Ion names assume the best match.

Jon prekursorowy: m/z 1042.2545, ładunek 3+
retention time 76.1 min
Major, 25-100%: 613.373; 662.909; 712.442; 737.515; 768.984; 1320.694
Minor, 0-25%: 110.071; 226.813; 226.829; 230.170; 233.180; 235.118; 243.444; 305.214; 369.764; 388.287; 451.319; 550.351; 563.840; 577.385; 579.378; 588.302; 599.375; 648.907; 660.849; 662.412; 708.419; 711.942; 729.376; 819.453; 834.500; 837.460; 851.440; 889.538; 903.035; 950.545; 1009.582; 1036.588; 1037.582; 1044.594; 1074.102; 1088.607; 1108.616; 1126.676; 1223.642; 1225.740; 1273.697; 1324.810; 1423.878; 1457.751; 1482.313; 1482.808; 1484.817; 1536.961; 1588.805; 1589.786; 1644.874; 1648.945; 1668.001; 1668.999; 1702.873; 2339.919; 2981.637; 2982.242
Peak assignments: 451.319: y1 | 579.378: y2 | 708.419: y3 | 837.460: y4 | 950.545: y5 | 1037.582: y6 | 1108.616: y7 | 1223.642: y8 | 1320.694: y9 | 660.849: y9++ | 1457.751: y10 | 729.376: y10++ | 1588.805: y11 | 851.440: y12++ | 737.515: b1 | 1126.676: b4 | 563.840: b4++ | 1225.740: b5 | 613.373: b5++ | 1324.810: b6 | 662.909: b6++ | 1423.878: b7 | 712.442: b7++ | 1536.961: b8 | 768.984: b8++ | 1668.001: b9 | 834.500: b9++ | 903.035: b10++ | 1044.594: b13++ | 1273.697: b17++ | 819.453: y4-H2O | 1036.588: parent-NH3+++ | 235.118: internal-HP | 588.302: internal-PYEVV | 110.071: Imm-H | 305.214: intact tag | 1668.999: b9 iso1
Proposed peptide: [TMTpro]-K[TMTpro]PYEVVVLMHPDASLEEQK[TMTpro]
Probability: 0.99
Not ruled out: n/a
Mods: a TMTpro tag on the N-terminus, a TMTpro tag on K1 and a TMTpro tag on K19
Formula: C123[13C]21H233N27[15N]6O40S
Share of listed intensity explained: 78%
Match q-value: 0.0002
Source protein: Small ribosomal subunit protein bS6 (rpsF, Q6MRP3)
Species: Bdellovibrio bacteriovorus
Measured neutral mass: 3123.742 Da

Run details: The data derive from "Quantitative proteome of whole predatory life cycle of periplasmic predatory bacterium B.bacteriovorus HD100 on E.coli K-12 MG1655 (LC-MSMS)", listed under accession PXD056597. The sample was obtained from Bdellovibrio bacteriovorus HD100. The sample: strain: HD100 and K-12 MG1655; material: cell pellet; genotype: wild type; medium: Ca/HEPES buffer. The digest was prepared with trypsin. The instrument in this experiment was Orbitrap Fusion Lumos.